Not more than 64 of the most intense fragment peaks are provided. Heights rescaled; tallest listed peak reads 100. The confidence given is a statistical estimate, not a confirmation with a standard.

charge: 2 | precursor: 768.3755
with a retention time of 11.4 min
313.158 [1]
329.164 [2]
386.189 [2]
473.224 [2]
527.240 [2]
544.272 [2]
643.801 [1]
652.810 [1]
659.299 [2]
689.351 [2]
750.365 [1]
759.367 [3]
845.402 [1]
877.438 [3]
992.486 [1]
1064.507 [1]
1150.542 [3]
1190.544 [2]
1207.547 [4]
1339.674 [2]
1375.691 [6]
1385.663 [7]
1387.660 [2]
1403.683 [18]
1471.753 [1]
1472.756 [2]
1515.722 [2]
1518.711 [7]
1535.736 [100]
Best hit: ISM(ox)KTNSVDASGPVN
Estimated confidence: 0.99
Chemical formula: C62H106N18O25S; Calculated mass: 1534.7297 Da; Cleavages seen: 6 of 14; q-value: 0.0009; Protein: Inositol polyphosphate-related phosphatase domain-containing protein (inpp-1, G5EGN9); Protein positions: 418-432; Organism: Caenorhabditis elegans; Order not fixed by the main ion series: I1-N6, S7-V8, A10-S11, G12-P13
Peak assignments:
544.272 → y6
659.299 → y7
845.402 → y9
877.438 → b8
1150.542 → b11
652.810 → b13 2+
1403.683 → b14
527.240 → y6-NH3
1190.544 → b12-NH3
643.801 → b13-H2O 2+
1385.663 → b14-H2O
1375.691 → a14
759.367 → precursor-H2O 2+
1535.736 → precursor

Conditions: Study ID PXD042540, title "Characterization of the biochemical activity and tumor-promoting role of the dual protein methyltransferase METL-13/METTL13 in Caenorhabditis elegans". Sampled organism(s): Caenorhabditis elegans. Peptides were generated by digestion with Glu-C.